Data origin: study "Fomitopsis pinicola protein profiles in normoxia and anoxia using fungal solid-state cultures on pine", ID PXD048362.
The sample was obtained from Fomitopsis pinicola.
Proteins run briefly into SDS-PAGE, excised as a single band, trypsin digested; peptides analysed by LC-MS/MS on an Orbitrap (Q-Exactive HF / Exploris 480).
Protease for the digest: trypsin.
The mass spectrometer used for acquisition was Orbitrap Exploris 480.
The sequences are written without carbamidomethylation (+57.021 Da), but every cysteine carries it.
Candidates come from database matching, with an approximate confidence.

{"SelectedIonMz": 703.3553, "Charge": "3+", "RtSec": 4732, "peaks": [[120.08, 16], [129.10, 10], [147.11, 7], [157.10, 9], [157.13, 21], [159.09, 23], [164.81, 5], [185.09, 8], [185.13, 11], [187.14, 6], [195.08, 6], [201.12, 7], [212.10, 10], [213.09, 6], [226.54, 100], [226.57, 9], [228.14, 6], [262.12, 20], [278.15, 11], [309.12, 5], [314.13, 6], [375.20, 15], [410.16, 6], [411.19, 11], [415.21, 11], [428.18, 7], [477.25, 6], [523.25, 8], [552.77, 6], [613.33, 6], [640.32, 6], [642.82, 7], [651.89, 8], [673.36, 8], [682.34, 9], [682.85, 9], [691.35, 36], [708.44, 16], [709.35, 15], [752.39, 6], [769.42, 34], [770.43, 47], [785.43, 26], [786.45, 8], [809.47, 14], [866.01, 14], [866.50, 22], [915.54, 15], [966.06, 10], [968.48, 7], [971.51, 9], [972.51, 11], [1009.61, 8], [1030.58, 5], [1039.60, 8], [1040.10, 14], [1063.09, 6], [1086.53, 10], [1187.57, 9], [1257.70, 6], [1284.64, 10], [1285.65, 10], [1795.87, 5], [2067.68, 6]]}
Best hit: NPDTIVSPPTDWGTVLHMK (very high)
Elemental formula: C94H146N24O29S
Precursor error: +1.5 ppm
Intensity explained: 34%
Bonds covered: 10 of 18
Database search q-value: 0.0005
Precursor neutral mass: 2107.044 Da
Cleavage: one end was not made by the enzyme
Peaks accounted for: 147.11 = y1 | 278.15 = y2 | 415.21 = y3 | 785.43 = y7 | 971.51 = y8 | 1086.53 = y9 | 1284.64 = y11 | 642.82 = y11^2 | 691.35 = y12^2 | 212.10 = b2 | 428.18 = b4 | 129.10 = y1-H2O | 477.25 = y8-H2O^2 | 682.34 = y12-H2O^2 | 195.08 = b2-NH3 | 410.16 = b4-H2O | 523.25 = b5-H2O | 709.35 = b7-H2O | 314.13 = int. PDT | 411.19 = int. PPTD | 159.09 = imm. W | 682.85 = y12-H2O^2+i | 972.51 = y8+i | 1285.65 = y11+i